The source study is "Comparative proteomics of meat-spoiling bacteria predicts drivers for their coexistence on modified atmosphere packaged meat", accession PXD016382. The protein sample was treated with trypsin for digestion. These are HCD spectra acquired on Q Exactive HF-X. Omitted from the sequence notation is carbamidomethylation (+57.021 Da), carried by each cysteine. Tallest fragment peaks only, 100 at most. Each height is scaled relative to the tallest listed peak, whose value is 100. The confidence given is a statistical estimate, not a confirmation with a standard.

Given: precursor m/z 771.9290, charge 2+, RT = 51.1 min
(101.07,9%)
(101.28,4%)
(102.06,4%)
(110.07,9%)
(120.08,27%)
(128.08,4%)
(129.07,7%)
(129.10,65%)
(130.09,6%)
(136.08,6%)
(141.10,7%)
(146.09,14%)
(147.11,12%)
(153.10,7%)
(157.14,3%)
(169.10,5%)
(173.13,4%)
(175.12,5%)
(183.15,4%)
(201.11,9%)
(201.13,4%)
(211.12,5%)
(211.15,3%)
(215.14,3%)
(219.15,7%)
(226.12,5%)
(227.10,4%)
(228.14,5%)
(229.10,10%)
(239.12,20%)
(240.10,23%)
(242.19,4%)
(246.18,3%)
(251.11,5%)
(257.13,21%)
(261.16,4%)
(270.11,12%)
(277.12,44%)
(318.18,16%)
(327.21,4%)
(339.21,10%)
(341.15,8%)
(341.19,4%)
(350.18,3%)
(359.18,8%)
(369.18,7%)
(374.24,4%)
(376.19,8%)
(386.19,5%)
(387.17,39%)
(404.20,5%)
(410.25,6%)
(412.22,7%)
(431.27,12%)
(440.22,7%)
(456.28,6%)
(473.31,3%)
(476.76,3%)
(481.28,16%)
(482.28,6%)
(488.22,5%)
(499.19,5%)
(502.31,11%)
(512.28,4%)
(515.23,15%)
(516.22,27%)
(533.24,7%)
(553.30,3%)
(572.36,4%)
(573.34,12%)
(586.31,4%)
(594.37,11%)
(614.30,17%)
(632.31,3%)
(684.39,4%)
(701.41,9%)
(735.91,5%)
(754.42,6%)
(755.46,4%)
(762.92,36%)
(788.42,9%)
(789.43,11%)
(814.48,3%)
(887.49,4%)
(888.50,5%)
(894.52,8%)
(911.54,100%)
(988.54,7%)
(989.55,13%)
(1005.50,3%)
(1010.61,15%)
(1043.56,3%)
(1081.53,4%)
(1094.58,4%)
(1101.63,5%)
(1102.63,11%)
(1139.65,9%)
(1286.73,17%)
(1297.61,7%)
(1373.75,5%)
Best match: QQFEVPIQAAIGNK
P(correct): 0.99
Modifications: none; Precursor mass error: +15.1 ppm; Matched intensity: 66%; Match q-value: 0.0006; Precursor neutral mass: 1541.843 Da; Residues the ladder does not order: none
Ion assignments: 147.11 (y(1)+), 261.16 (y(2)+), 318.18 (y(3)+), 431.27 (y(4)+), 502.31 (y(5)+), 573.34 (y(6)+), 701.41 (y(7)+), 814.48 (y(8)+), 911.54 (y(9)+), 456.28 (y(9)++), 1010.61 (y(10)+), 1139.65 (y(11)+), 1286.73 (y(12)+), 257.13 (b(2)+), 404.20 (b(3)+), 533.24 (b(4)+), 632.31 (b(5)+), 129.10 (y(1)-H2O+), 130.09 (y(1)-NH3+), 894.52 (y(9)-NH3+), 239.12 (b(2)-H2O+), 240.10 (b(2)-NH3+), 386.19 (b(3)-H2O+), 387.17 (b(3)-NH3+), 515.23 (b(4)-H2O+), 516.22 (b(4)-NH3+), 614.30 (b(5)-H2O+), 1094.58 (b(10)-H2O+), 101.07 (a(1)+), 762.92 (precursor-H2O++), 183.15 (int(PI-CO)), 211.15 (int(PI)), 277.12 (int(FE)), 339.21 (int(PIQ)), 376.19 (int(FEV)), 410.25 (int(PIQA)), 481.28 (int(PIQAA)), 594.37 (int(PIQAAI)), 102.06 (imm(E)), 120.08 (imm(F))
Likely interfering peptide: APGDVLTVGEEVQVK [z=2] - 169.10 (b(2)+), 226.12 (b(3)+), 246.18 (y(2)+), 374.24 (y(3)+), 440.22 (b(5)+), 553.30 (b(6)+), 788.42 (y(7)+), 887.49 (y(8)+), 988.54 (y(9)+), 1101.63 (y(10)+)